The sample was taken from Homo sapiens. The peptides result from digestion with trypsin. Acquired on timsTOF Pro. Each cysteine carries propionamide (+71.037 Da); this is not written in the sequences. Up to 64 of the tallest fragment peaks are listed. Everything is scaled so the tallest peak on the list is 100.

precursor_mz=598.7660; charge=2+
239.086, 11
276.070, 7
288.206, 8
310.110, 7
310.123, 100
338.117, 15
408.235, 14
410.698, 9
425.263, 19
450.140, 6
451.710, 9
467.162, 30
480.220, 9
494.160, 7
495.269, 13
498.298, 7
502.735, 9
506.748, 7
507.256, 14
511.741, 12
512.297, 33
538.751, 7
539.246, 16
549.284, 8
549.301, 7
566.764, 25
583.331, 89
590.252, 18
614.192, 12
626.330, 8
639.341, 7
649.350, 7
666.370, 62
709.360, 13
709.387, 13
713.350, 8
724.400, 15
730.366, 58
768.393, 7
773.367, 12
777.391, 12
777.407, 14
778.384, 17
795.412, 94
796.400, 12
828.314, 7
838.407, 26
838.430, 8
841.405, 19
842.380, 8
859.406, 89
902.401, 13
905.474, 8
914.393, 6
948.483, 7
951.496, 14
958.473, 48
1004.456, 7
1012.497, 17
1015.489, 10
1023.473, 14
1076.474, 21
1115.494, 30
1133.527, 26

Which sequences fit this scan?
* CYEM[+15.9949]ASHLR	0.99

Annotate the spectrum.
- 288.206: y2
- 425.263: y3
- 512.297: y4
- 583.331: y5
- 730.366: y6
- 859.406: y7
- 511.741: y8^2+
- 338.117: b2
- 467.162: b3
- 614.192: b4
- 408.235: y3-NH3
- 495.269: y4-NH3
- 666.370: y6-CH4SO
- 713.350: y6-NH3
- 795.412: y7-CH4SO
- 841.405: y7-H2O
- 842.380: y7-NH3
- 958.473: y8-CH4SO
- 1004.456: y8-H2O
- 502.735: y8-H2O^2+
- 310.123: a2
- 566.764: parent-CH4SO^2+
- 590.252: parent-NH3^2+

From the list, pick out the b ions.
b2, b3 and b4.

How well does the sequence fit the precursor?
Computed m/z 598.7630, giving +5.0 ppm error.